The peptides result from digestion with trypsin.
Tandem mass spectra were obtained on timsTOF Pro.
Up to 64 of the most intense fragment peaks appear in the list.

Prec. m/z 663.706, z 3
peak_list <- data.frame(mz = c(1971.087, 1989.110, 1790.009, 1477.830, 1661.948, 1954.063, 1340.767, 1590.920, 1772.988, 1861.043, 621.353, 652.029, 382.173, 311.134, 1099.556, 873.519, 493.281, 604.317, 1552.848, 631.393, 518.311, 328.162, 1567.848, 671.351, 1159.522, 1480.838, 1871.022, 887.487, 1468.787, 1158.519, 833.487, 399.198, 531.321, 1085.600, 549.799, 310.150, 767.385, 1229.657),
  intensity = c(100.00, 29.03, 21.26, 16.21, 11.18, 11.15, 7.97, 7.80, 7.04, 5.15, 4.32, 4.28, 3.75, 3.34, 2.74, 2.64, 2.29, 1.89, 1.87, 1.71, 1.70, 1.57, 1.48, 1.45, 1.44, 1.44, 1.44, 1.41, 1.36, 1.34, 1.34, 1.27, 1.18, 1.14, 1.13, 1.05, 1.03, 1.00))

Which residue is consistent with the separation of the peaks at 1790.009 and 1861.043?
Peak-to-peak difference 71.034; matches alanine (A), residue mass 71.037.

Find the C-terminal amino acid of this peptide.
Arginine, symbol R.

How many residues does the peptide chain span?
Number of residues: 17.

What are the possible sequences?
QAQALHVRPDLEIVMLR
Conf.: 0.99

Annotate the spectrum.
| m/z | ion |
|---|---|
| 310.150 | b3-H2O+ |
| 311.134 | b3-NH3+ |
| 328.162 | b3+ |
| 382.173 | b4-NH3+ |
| 399.198 | b4+ |
| 518.311 | y4+ |
| 621.353 | y10++ |
| 631.393 | y5+ |
| 671.351 | b12-NH3++ |
| 873.519 | y7+ |
| 887.487 | b8-NH3+ |
| 1085.600 | y9+ |
| 1099.556 | b10-NH3+ |
| 1340.767 | y11+ |
| 1477.830 | y12+ |
| 1552.848 | b14-H2O+ |
| 1590.920 | y13+ |
| 1661.948 | y14+ |
| 1772.988 | y15-NH3+ |
| 1790.009 | y15+ |
| 1861.043 | y16+ |
| 1989.110 | precursor+ |

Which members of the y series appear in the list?
y4, y5, y7, y9, y10, y11, y12, y13, y14, y15 and y16.

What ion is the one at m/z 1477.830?
The signal at m/z 1477.830 corresponds to y12+, namely the last 12 residues (HVRPDLEIVMLR), charge 1+.

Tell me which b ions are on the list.
b3 and b4.